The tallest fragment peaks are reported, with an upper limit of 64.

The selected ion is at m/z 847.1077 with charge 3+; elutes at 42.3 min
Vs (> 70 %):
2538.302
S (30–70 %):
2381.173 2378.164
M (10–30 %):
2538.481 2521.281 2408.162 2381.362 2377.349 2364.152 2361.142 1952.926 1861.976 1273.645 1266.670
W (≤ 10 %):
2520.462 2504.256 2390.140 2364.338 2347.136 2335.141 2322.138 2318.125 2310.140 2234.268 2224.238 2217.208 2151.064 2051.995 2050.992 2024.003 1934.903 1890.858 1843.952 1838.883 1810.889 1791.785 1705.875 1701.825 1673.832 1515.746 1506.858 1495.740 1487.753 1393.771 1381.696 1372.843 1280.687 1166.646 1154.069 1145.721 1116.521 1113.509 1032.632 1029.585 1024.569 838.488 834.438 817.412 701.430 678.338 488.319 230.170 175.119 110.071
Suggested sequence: [+304.2071]-GNSDRPLNDNQWHNVVITR - 99%
PTMs: a TMTpro tag on the N-terminus; Formula: C102[13C]7H172N34[15N]2O34; Calculated mass: 2538.3012 Da; Backbone bonds with an ion: 12 of 18; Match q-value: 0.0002; Measured neutral mass: 2538.301 Da; Order taken from the database: G1-D4, P6-L7, N10-Q11, I17-T18
Assigned peaks: 110.071 imm(H), 175.119 y1, 488.319 y4, 678.338 b4, 701.430 y6, 817.412 b5-NH3, 834.438 b5, 838.488 y7, 1024.569 y8, 1266.670 y10, 1273.645 b9, 1381.696 y11, 1487.753 a11, 1495.740 y12, 1515.746 b11, 1673.832 a12, 1701.825 b12, 1705.875 y14, 1810.889 a13, 1838.883 b13, 1843.952 y15-H2O, 1861.976 y15, 1934.903 b14-H2O, 1952.926 b14, 2024.003 a15, 2051.995 b15, 2151.064 b16

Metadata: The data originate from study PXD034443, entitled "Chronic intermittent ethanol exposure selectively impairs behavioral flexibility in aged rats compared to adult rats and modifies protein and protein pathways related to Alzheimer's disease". The sample was obtained from Rattus norvegicus. The enzyme used for digestion was trypsin. Mass spectrometer: Q Exactive HF.